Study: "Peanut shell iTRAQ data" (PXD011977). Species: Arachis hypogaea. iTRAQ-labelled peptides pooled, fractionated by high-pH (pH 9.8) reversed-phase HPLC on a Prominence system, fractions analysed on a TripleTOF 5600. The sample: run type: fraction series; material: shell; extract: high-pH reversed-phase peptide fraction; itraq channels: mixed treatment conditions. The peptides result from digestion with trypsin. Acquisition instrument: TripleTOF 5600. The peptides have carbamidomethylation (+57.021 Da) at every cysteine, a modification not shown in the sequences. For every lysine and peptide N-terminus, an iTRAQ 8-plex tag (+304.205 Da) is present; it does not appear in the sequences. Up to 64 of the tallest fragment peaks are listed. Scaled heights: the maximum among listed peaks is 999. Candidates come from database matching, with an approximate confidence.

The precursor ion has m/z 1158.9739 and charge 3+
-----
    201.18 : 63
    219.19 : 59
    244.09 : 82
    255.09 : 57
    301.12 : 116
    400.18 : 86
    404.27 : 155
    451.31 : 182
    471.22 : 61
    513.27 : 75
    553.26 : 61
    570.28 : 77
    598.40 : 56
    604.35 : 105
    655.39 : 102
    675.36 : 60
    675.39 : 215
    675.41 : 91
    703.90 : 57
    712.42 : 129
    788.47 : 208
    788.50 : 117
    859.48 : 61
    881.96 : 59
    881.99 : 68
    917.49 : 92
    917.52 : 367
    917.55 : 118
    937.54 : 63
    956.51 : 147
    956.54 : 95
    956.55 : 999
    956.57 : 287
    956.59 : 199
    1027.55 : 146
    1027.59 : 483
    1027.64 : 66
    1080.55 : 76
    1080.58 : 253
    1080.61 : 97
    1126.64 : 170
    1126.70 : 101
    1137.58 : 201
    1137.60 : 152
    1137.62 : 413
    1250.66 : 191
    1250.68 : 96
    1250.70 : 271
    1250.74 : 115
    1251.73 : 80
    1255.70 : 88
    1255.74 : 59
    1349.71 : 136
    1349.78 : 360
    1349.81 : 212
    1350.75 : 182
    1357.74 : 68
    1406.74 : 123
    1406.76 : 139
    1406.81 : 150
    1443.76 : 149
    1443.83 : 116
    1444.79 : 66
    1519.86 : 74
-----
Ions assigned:
y1: 451.31
y2: 598.40
y3: 655.39
y4: 712.42
y5: 859.48
y6: 956.55
y7: 1027.59
y8: 1126.64
y9: 1255.70
y11: 1443.76
b3: 604.35
b4: 675.39
b5: 788.47
b6: 917.52
b7: 1080.58
b8: 1137.60
b9: 1250.70
b10: 1349.78
b11: 1406.76
b12: 1519.86
internal NE: 244.09
internal NEGV: 400.18
Proposed peptide: VAEALEYGLVGINEGVISTEVAPFGGFK 0.99
Mods: only the fixed ones; Formula: C146[13C]14H252N36[15N]2O47; Calculated mass: 3473.8907 Da; Bond coverage: 20 of 27; Protein: Succinate-semialdehyde dehydrogenase (Ahy_A07g035935, A0A445CEU3); Residues: 482-509; Protein's organism: Arachis hypogaea; Order not shown by the fragments: V1-E3, N13-I17, S18-T19